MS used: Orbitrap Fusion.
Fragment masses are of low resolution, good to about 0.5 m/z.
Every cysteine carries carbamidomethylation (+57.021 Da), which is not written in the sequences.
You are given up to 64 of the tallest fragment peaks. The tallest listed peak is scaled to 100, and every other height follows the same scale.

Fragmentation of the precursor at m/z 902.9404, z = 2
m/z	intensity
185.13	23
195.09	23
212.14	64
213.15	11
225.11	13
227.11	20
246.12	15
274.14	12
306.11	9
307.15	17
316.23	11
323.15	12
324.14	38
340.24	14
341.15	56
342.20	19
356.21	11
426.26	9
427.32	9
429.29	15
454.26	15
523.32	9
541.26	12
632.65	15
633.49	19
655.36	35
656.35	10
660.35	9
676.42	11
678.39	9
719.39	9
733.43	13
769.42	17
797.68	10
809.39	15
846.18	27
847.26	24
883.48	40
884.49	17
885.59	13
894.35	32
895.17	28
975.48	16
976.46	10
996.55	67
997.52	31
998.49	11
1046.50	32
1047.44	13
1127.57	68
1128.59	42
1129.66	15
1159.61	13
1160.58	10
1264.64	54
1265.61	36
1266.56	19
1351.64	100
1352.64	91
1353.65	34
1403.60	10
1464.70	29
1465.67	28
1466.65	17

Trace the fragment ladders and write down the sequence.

Converting the precursor at m/z 902.9404 (2+) to neutral mass gives 1803.866 Da.

Starting from water plus a proton (19.018), the y series reads from the C-terminus:
y? 185.13: +166.11 = a gap of unknown composition
y? 316.23: +131.10 = M
y? 429.29: +113.06 = L/I
y? 655.36: +226.07 = possibly E + P, or L/I + L/I
y? 769.42: +114.06 = N
y? 883.48: +114.06 = N
y? 996.55: +113.07 = L/I
y? 1127.57: +131.02 = M
y? 1264.64: +137.07 = H
y? 1351.64: +87.00 = S
y? 1464.70: +113.06 = L/I
Delta mass, final y ion to intact peptide (MH+): 340.17 = a gap of unknown composition

The b ions, taken from the N-terminus, build up from a proton (1.007):
b2 212.14: +211.13 = possibly N + P
b3 341.15: +129.01 = E
b4 454.26: +113.11 = L/I
b5 541.26: +87.00 = S
b6 678.39: +137.13 = H
b7 809.39: +131.00 = M

That gives [211.13]ELSHMLNN[226.07]LM[166.11]; these steps do not settle the rest. L is written for L/I.

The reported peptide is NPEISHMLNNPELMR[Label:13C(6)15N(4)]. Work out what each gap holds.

211.13 Da is NP, whose residues add up to 211.096.
226.07 Da is PE, whose residues add up to 226.095.
166.11 Da is R[Label:13C(6)15N(4)], whose residues add up to 166.109.
Peptide mass: 1803.864 Da (calculated).

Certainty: firm
Peaks accounted for: 1351.64: y11+, 1352.64: y11+ iso1, 1127.57: y9+, 996.55: y8+, 212.14: b2+, 341.15: b3+, 1264.64: y10+, 1128.59: y9+ iso1, 883.48: y7+, 324.14: b3-NH3+, 1265.61: y10+ iso1, 655.36: y5+, 894.35: precursor-H2O++, 997.52: y8+ iso1, 1464.70: y12+, 1465.67: y12+ iso1, 846.18: y14++, 185.13: y1+, 195.09: b2-NH3+, 884.49: y7+ iso1, 769.42: y6+, 429.29: y3+, 809.39: b7+, 454.26: b4+, 323.15: b3-H2O+, 541.26: b5+, 676.42: y11++, 316.23: y2+, 797.68: y13++, 656.35: y5+ iso1, 523.32: b5-H2O+, 660.35: b6-H2O+, 678.39: b6+, 426.26: a4+